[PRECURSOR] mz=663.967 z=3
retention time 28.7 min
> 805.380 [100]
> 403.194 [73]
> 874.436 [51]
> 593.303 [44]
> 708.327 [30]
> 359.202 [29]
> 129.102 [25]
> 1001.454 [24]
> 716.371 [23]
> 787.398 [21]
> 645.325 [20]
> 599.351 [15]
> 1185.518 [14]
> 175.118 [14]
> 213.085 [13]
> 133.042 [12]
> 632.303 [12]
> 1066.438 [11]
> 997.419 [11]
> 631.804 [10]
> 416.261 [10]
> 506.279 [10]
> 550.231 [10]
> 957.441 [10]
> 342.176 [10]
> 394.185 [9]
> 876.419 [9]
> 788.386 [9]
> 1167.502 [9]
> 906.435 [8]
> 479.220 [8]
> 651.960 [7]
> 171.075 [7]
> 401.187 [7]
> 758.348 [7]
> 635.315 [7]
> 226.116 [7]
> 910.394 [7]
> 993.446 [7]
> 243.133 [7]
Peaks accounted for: imm(C(cam)) (133.04), y1+ (175.12), PD internal (213.09), EL internal (243.13), y3-NH3+ (342.18), y3+ (359.20), y7-H2O++ (394.19), y7++ (403.19), y5+ (593.30), b5-H2O+ (645.33), y6+ (708.33), y7+ (805.38), y8+ (906.44), b7+ (910.39), b8+ (997.42), b9-H2O+ (1066.44), b10-H2O+ (1167.50), b10+ (1185.52)
Top candidate: KYELEC[Carbamidomethyl]SSSTPDSFPSR (very high, 99%)
Mods: carbamidomethylation on C6; Chemical formula: C84H128N22O32S; Explained intensity: 59%; Protein: ANK_REP_REGION domain-containing protein (CELE_F22G12.4, O45398); Protein positions: 32-48; Neutral mass: 1988.879 Da; Residues the ladder does not order: K1-S7, S13-F14, P15-S16

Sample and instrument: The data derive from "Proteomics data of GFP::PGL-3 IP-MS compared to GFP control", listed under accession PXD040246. The sample is from Caenorhabditis elegans. Experimental condition: material: embryos; treatment: heat stress (26 °C); extract: GFP-Trap immunoprecipitation. The digest was prepared with trypsin. The peptide ions were fragmented by HCD; the mass spectrometer was Orbitrap Exploris 480.